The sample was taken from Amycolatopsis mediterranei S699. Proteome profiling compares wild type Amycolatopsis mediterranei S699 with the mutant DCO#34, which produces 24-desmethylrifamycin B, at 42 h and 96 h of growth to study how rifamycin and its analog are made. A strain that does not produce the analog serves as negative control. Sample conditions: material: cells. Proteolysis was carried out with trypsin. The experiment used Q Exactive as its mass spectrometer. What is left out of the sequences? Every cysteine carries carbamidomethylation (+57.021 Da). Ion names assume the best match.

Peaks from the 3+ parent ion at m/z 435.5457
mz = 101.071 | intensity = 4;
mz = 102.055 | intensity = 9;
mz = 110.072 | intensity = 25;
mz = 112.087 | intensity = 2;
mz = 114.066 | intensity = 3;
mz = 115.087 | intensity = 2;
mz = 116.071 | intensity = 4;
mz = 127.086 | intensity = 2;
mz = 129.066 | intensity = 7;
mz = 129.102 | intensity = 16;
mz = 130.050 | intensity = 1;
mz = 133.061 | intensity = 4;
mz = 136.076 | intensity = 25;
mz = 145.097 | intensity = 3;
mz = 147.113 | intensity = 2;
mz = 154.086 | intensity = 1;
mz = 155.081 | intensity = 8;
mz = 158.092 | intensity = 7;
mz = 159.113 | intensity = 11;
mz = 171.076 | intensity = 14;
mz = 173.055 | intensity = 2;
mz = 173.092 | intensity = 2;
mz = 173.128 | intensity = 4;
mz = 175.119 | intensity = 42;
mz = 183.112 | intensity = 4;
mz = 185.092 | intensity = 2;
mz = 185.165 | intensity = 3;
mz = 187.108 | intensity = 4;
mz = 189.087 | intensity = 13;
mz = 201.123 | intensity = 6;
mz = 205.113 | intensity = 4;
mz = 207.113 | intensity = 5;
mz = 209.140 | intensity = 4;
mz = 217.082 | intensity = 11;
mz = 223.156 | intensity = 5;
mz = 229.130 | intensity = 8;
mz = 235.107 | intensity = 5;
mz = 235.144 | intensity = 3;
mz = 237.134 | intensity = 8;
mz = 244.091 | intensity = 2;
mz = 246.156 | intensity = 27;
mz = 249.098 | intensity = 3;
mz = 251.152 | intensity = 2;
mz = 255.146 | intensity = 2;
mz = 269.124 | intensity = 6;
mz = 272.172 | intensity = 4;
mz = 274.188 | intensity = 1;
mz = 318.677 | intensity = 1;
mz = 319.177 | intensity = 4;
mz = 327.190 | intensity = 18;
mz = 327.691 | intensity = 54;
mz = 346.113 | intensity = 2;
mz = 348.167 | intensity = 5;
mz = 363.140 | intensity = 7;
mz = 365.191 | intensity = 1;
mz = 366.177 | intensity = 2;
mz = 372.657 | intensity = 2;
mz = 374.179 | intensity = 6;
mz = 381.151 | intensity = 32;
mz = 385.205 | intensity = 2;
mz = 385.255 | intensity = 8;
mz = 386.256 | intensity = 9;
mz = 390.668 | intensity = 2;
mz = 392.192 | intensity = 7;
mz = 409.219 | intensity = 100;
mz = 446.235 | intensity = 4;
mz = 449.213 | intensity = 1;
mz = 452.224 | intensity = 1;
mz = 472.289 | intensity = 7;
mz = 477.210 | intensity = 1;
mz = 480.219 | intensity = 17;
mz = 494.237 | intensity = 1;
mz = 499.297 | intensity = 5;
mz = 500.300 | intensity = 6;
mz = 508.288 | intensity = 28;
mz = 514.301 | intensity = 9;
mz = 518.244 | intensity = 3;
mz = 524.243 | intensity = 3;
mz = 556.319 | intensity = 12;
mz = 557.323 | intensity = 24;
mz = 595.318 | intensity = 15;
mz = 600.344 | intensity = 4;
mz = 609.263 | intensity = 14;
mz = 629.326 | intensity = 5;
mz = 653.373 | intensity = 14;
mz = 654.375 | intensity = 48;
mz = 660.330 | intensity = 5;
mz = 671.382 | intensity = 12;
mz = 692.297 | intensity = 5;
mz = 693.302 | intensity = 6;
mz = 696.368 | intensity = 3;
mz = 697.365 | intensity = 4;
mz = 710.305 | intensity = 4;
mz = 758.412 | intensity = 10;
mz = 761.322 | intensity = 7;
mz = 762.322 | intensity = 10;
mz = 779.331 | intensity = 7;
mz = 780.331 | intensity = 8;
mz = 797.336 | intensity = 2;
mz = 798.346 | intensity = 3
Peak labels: 101.071 -> immonium Q | 102.055 -> immonium E | 110.072 -> immonium H | 112.087 -> immonium R-NH3 | 136.076 -> immonium Y | 158.092 -> y1-NH3 | 159.113 -> internal SV-CO | 171.076 -> internal TS-H2O | 175.119 -> y1 | 187.108 -> internal SV | 189.087 -> internal TS | 205.113 -> y3++ | 207.113 -> internal YA-CO | 209.140 -> internal HV-CO | 229.130 -> y2-NH3 | 235.107 -> internal YA | 237.134 -> internal HV | 244.091 -> b2 | 246.156 -> y2 | 348.167 -> internal HVE-H2O | 363.140 -> b3-H2O | 365.191 -> internal QHV | 366.177 -> internal HVE | 381.151 -> b3 | 392.192 -> y3-NH3 | 409.219 -> y3 | 452.224 -> a4 | 480.219 -> b4 | 494.237 -> internal QHVE | 508.288 -> y4 | 595.318 -> y5 | 609.263 -> b5 | 692.297 -> b6-H2O | 696.368 -> y6 | 710.305 -> b6 | 779.331 -> b7-H2O | 797.336 -> b7
Call: DQHVETSVYAR
Confidence: very strong
Chemical formula: C55H85N17O20
Calculated monoisotopic mass: 1303.6157 Da
Error: -0.3 ppm
Cleavages seen: 9 of 10
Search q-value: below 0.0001
Source protein: DNA-directed RNA polymerase subunit beta' (rpoC, A0A9R0U633)
Residues: 902-912
Protein's organism: Amycolatopsis mediterranei
Measured neutral mass: 1303.615 Da
Likely also present: LSAQTVPR, 2+, precursor 436.25. Ions: 201.123 -> b2 | 272.172 -> y2 | 472.289 -> y4 | 600.344 -> y5 | 671.382 -> y6 | 758.412 -> y7